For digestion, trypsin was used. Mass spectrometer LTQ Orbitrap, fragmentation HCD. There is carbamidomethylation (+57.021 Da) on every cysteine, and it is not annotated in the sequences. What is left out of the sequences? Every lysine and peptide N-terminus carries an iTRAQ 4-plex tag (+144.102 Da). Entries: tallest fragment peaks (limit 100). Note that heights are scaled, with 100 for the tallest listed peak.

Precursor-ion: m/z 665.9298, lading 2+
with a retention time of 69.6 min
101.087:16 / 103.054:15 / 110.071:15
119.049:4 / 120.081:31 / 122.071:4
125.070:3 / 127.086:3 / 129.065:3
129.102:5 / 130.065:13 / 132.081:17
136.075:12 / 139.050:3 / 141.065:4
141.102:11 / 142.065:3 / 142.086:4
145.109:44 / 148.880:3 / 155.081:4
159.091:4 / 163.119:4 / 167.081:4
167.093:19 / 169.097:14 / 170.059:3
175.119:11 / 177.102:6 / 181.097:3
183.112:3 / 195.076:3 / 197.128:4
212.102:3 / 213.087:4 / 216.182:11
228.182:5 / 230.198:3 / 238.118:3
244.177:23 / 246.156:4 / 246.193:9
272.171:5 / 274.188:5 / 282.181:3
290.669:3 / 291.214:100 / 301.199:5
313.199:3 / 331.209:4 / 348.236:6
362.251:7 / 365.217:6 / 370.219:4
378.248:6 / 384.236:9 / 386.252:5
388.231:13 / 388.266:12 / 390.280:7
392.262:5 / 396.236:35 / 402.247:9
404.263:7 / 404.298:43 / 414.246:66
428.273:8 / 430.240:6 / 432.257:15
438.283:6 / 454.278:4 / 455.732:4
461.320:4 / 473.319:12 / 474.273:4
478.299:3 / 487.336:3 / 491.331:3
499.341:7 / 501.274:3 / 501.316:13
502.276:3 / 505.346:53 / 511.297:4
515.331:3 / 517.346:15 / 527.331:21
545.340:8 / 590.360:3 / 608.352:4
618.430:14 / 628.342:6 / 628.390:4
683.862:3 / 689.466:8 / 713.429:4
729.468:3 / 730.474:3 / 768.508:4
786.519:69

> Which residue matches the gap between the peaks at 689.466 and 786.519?
The residue mass of proline (P) is 97.053, which matches the gap of 97.053.

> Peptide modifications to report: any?
No, there is none to report.

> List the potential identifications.
VSTLPAITLK [99%]

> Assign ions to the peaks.
int. PA-CO	141.102
tag ion	145.109
int. PA	169.097
a1	216.182
b1	244.177
y1-NH3	274.188
int. LPA	282.181
y1	291.214
b2-H2O	313.199
b2	331.209
a3	404.263
y2	404.298
b3-H2O	414.246
b3	432.257
y3-H2O	487.336
y3	505.346
a4	517.346
b4-H2O	527.331
b4	545.340
y4	618.430
y5	689.466
b6	713.429
y6-H2O	768.508
y6	786.519

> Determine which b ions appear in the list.
b1, b2, b3, b4 and b6.